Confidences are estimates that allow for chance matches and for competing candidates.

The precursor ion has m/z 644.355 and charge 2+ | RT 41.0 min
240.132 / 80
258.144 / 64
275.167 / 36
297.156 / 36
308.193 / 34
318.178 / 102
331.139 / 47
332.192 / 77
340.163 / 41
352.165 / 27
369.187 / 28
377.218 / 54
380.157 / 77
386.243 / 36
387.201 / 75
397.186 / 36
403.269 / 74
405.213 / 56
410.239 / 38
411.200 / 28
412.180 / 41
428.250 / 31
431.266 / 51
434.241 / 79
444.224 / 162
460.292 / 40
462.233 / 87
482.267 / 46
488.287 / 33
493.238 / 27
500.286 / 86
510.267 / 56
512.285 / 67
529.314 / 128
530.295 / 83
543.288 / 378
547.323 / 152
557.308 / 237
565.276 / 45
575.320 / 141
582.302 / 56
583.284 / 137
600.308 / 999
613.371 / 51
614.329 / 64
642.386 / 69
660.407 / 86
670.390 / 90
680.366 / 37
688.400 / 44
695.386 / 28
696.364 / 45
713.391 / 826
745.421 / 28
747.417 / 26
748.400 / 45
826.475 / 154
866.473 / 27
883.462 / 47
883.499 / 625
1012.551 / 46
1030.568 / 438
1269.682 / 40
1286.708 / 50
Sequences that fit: {"GSIFGLLGPNGAGK": "high"}
Molecular formula: C58H94N16O17 | Theoretical neutral mass: 1286.6983 Da | Share of listed intensity explained: 76% | Protein's organism: Caulobacter vibrioides | Measured neutral mass: 1286.695 Da | Residues the ladder does not order: G1-I3, P9-N10, A12-K14
Peak identities: 600.308 [y7], 713.391 [y8], 883.499 [y10], 1030.568 [y11], 543.288 [y6], 557.308 [b6-H2O], 444.224 [b5-H2O], 826.475 [y9], 547.323 [a6], 575.320 [b6], 583.284 [y7-NH3], 318.178 [internal-IFG], 670.390 [b7-H2O], 462.233 [b5], 660.407 [a7], 240.132 [b3-H2O], 434.241 [a5], 332.192 [y4], 387.201 [b4-H2O], 258.144 [b3], 405.213 [b4], 377.218 [a4], 431.266 [internal-IFGL], 696.364 [y8-NH3], 688.400 [b7], 340.163 [internal-PNGA], 275.167 [y3], 745.421 [b8], 866.473 [y10-NH3]

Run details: Organism: Caulobacter vibrioides NA1000. The sample: strain: NA1000; material: whole cells. Peptides were produced with trypsin as the protease. MS instrument: timsTOF Pro.